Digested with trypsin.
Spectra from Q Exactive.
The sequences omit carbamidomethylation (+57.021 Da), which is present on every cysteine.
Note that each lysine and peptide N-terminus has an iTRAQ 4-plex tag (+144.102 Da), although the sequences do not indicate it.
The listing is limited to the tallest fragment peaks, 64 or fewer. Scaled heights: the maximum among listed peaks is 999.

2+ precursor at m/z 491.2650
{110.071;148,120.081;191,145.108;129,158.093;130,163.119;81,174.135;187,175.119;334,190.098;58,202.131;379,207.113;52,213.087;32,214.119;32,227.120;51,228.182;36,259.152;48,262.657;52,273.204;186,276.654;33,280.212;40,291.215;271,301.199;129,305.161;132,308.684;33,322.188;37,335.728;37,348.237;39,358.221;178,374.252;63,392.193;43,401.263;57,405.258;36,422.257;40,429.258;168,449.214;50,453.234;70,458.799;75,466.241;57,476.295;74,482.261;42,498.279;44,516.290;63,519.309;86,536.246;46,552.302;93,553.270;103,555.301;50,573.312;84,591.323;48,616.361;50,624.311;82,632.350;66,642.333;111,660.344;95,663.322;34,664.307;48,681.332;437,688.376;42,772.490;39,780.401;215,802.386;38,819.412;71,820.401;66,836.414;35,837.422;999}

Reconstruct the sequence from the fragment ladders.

Taking the precursor at m/z 491.2650 with its charge of 2+, we get a neutral mass of 980.515 Da.

y ladder (C-terminus first), start = water + proton (19.018):
y1 175.119: +156.101 = R
y2 322.188: +147.069 = F
y4 466.241: +144.053 = tentatively G + S, order unknown
y5 553.270: +87.029 = S
y6 624.311: +71.041 = A
y7 681.332: +57.021 = G
y8 780.401: +99.069 = V
Subtract the last y ion from the whole peptide (MH+): 201.12 = G with the terminal +144.10

The b ions, taken from the N-terminus, build up from a proton (1.007):
b1 202.131: +201.124 = G with the terminal +144.10
b2 301.199: +99.068 = V
b3 358.221: +57.022 = G
b4 429.258: +71.037 = A
b5 516.290: +87.032 = S
b6 573.312: +57.022 = G
b7 660.344: +87.032 = S
What remains between the final b ion and the whole peptide (MH+, less water)? 303.17 = tentatively F + R, order unknown

matched_peptide = GVGASGSFR; calculated_mass = 980.516 Da.

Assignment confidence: 99%
Fragment ions:
| m/z | ion |
|---|---|
| 120.081 | Imm-F |
| 145.108 | cleaved tag |
| 158.093 | y1-NH3 |
| 174.135 | a1 |
| 175.119 | y1 |
| 202.131 | b1 |
| 273.204 | a2 |
| 301.199 | b2 |
| 305.161 | y2-NH3 |
| 322.188 | y2 |
| 358.221 | b3 |
| 392.193 | y3-NH3 |
| 401.263 | a4 |
| 429.258 | b4 |
| 449.214 | y4-NH3 |
| 466.241 | y4 |
| 482.261 | precursor-H2O(2+) |
| 498.279 | b5-H2O |
| 516.290 | b5 |
| 536.246 | y5-NH3 |
| 553.270 | y5 |
| 555.301 | b6-H2O |
| 573.312 | b6 |
| 624.311 | y6 |
| 632.350 | a7 |
| 642.333 | b7-H2O |
| 660.344 | b7 |
| 663.322 | y7-H2O |
| 664.307 | y7-NH3 |
| 681.332 | y7 |
| 780.401 | y8 |